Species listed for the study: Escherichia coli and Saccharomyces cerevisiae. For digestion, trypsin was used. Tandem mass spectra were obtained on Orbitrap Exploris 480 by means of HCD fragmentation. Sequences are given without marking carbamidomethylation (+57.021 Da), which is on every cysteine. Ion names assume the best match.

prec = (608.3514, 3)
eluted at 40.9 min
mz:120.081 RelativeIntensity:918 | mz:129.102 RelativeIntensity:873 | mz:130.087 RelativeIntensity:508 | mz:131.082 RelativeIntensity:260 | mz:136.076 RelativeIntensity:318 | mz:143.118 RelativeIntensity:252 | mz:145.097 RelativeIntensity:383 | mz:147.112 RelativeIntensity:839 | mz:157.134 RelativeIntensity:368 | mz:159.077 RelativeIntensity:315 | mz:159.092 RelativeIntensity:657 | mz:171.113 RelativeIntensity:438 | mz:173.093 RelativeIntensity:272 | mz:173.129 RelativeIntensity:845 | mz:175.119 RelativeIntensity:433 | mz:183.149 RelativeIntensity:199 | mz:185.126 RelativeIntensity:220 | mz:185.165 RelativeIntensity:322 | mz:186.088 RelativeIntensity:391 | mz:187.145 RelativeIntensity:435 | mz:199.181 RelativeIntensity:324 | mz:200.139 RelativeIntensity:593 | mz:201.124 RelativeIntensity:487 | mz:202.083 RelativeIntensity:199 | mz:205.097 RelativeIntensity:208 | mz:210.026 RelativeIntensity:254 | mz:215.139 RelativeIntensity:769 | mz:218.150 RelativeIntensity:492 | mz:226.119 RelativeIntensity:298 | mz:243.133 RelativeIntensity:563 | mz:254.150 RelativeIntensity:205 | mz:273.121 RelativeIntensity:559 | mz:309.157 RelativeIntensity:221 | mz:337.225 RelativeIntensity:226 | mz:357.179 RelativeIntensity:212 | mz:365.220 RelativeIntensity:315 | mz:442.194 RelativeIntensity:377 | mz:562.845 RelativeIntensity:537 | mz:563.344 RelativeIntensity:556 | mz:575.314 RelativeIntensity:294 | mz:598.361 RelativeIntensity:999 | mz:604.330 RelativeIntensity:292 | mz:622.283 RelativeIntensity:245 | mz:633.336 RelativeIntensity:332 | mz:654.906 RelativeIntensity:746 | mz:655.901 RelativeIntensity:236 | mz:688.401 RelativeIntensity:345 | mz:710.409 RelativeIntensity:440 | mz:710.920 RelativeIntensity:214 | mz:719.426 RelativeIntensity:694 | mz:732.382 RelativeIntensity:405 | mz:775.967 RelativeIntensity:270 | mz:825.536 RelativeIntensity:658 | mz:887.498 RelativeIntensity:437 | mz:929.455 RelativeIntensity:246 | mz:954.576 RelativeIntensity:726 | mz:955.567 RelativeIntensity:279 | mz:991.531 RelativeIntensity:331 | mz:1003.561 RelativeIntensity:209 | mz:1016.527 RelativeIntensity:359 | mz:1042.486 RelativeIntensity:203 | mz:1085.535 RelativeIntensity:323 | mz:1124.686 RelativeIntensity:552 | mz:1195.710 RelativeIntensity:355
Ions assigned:
147.112 → y1 +K
218.150 → y2 +A
145.097 → y3^2 +A
825.536 → y8
954.576 → y9 +E
1124.686 → y11 +GL
562.845 → y11^2
1195.710 → y12 +A
598.361 → y12^2
654.906 → y13^2 +L
719.426 → y14^2 +E
775.967 → y15^2 +L
159.077 → b2 +AS
273.121 → b3 +N
129.102 → y1-H2O
130.087 → y1-NH3
200.139 → y2-H2O
201.124 → y2-NH3
710.920 → y14-NH3^2
131.082 → a2
357.179 → NLE internal
563.344 → y11^2 iso1
Proposed sequence: ASNLELAGLEGIRPLAAK (99%)
PTMs: none
Chemical formula: C80H139N23O25
Calculated mass: 1822.0312 Da
Share of listed intensity explained: 44%
Cleavages seen: 11 of 17
Protein match: Intermembrane phospholipid transporter YhdP (yhdP, P46474)
Species: Escherichia coli